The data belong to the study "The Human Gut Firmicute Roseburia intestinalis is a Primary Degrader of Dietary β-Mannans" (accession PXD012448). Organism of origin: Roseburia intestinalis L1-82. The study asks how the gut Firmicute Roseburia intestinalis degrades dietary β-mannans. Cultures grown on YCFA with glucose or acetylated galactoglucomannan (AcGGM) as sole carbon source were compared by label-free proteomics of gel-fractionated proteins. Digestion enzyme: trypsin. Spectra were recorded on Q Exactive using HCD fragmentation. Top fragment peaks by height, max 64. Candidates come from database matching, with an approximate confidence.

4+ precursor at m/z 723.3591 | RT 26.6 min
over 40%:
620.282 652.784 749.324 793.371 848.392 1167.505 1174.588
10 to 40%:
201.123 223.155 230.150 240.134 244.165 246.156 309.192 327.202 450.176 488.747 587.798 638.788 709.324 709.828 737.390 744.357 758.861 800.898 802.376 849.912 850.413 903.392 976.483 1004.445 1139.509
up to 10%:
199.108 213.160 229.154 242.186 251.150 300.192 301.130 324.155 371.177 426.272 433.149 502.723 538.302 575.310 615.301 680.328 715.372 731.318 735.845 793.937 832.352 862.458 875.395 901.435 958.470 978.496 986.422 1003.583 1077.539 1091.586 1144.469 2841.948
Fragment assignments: 450.18: y3+, 620.28: y5+, 749.32: y6+, 848.39: y7+, 976.48: y8+, 488.75: y8++, 1077.54: y9+, 1174.59: y10+, 587.80: y10++, 737.39: y13++, 793.94: y14++, 862.46: y15++, 575.31: y15+++, 615.30: b5+, 832.35: b7+, 903.39: b8+, 1004.45: b9+, 502.72: b9++, 1167.51: b10+, 652.78: b11++, 709.32: b12++, 758.86: b13++, 802.38: b14++, 433.15: y3-NH3+, 731.32: y6-H2O+, 958.47: y8-H2O+, 986.42: b9-H2O+, 793.37: b14-H2O++, 849.91: b15-H2O++, 850.41: b15-NH3++, 875.40: a8+, 1139.51: a10+, 199.11: internal PT, 201.12: internal SI, 213.16: internal IV, 223.16: internal HI-CO, 230.15: internal TK, 251.15: internal HI, 300.19: internal IVS, 301.13: internal YH, 309.19: internal PTK-H2O, 327.20: internal PTK, 426.27: internal PTKV, 709.83: b12++ 13C
Peptide: RAC[Carbamidomethyl]LNC[Carbamidomethyl]GATYHIVSIPTKVEGIC[Carbamidomethyl]DR
Assignment confidence: 0.99
Other possibilities: none found
Theoretical neutral mass: 2889.4048 Da; Precursor error: +0.9 ppm; Cleavages seen: 16 of 24; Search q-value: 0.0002; From protein: Adenylate kinase (adk, C7GCY3); Residues: 128-152